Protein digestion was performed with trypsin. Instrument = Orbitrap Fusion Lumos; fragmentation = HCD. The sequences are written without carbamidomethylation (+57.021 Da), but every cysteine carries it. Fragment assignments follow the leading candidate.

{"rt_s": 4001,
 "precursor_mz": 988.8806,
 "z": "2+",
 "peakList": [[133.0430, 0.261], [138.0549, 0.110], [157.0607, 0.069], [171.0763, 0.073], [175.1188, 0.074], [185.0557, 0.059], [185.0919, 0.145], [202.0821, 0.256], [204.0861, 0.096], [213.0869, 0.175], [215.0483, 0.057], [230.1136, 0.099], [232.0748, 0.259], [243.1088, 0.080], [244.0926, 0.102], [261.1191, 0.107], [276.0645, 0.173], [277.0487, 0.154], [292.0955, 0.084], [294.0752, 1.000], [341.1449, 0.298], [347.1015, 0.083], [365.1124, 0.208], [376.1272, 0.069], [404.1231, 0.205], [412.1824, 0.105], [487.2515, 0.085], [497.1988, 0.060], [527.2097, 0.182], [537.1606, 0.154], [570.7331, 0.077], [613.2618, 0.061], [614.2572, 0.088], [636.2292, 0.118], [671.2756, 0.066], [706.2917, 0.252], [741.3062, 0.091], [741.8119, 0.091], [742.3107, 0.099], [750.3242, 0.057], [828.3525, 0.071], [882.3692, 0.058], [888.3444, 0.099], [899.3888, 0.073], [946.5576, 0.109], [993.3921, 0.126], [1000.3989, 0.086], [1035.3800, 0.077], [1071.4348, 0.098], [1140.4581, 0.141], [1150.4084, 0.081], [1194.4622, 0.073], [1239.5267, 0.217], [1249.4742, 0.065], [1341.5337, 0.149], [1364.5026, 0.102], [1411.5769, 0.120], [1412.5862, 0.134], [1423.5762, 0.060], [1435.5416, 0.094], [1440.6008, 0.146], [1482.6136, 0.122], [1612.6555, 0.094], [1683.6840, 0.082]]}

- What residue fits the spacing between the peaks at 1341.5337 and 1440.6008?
  The match is valine (V): gap 99.0671, residue mass 99.0684.

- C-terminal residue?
  Aspartate, written D.

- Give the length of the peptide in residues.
  18 residues in total.

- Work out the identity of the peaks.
  imm C(cam) at 133.0430; b2-NH3 at 185.0557; b2 at 202.0821; int. GDA at 244.0926; y2-H2O at 276.0645; y2 at 294.0752; int. PDQ at 341.1449; y3-H2O at 347.1015; y3 at 365.1124; int. GDAC at 404.1231; int. PDQA at 412.1824; int. PDQAD at 527.2097; y5 at 537.1606; b6 at 613.2618; y6 at 636.2292; b12++ at 671.2756; y16++ at 888.3444; y9 at 1035.3800; y10 at 1150.4084; b11 at 1194.4622; y11 at 1249.4742; b12 at 1341.5337; y12 at 1364.5026; b13-NH3 at 1423.5762; y13 at 1435.5416; b13 at 1440.6008; b15 at 1612.6555; b16 at 1683.6840

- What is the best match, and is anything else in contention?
  1. SNPDQADVDHDFVGDACD	99%

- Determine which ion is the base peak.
  m/z: 294.0752 | Ion: y2 | Description: the last 2 residues (CD), charge 1+